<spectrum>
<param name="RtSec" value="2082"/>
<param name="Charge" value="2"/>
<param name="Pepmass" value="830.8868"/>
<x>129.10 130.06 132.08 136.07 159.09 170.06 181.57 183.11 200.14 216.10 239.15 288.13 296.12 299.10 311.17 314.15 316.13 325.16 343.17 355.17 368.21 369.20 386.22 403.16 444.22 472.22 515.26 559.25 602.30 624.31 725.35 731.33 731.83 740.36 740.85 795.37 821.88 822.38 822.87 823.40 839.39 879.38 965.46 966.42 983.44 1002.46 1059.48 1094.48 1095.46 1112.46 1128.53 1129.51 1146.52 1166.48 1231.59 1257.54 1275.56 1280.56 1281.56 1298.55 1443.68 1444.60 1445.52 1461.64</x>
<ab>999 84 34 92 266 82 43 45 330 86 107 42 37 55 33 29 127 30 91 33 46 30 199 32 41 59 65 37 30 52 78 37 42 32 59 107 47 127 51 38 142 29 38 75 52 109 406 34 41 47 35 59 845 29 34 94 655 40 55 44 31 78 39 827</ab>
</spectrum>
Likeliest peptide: AKWESGYNTRATNY
Match probability: 99%
PTMs: none; Formula: C73H105N21O24; Calculated mass: 1659.7641 Da; Intensity explained: 66%; Bond coverage: 11 of 13; Protein match: Lysozyme C (LYZ, P61626); Protein positions: 50-63; Protein's organism: Homo sapiens; Measured neutral mass: 1659.759 Da
Ion assignments: 296.12 is y2; 624.31 is y5; 725.35 is y6; 839.39 is y7; 1002.46 is y8; 1059.48 is y9; 1146.52 is y10; 1275.56 is y11; 1461.64 is y12; 731.33 is y12^2; 795.37 is y13^2; 200.14 is b2; 386.22 is b3; 515.26 is b4; 602.30 is b5; 822.38 is b7; 740.36 is b13^2; 1257.54 is y11-H2O; 1444.60 is y12-NH3; 183.11 is b2-NH3; 368.21 is b3-H2O; 369.20 is b3-NH3; 731.83 is b13-NH3^2; 821.88 is precursor-H2O^2; 216.10 is internal NT; 288.13 is internal WE-CO; 316.13 is internal WE; 403.16 is internal WES; 136.07 is imm Y; 159.09 is imm W

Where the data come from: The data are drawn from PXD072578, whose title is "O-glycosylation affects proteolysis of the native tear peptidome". The sample is from Homo sapiens. Endogenous (native) tear fluid peptides were profiled to characterise circulating O-glycopeptides and how O-glycan proximity affects proteolytic cleavage. Tear fluid from two individual donors and one pooled sample was analysed label-free without enzymatic digestion. Experimental condition: material: tear fluid; extract: endogenous peptides (10 kDa filtrate). These are peptides measured without any protease digest. Fragmentation was carried out by HCD, with Orbitrap Eclipse as the instrument.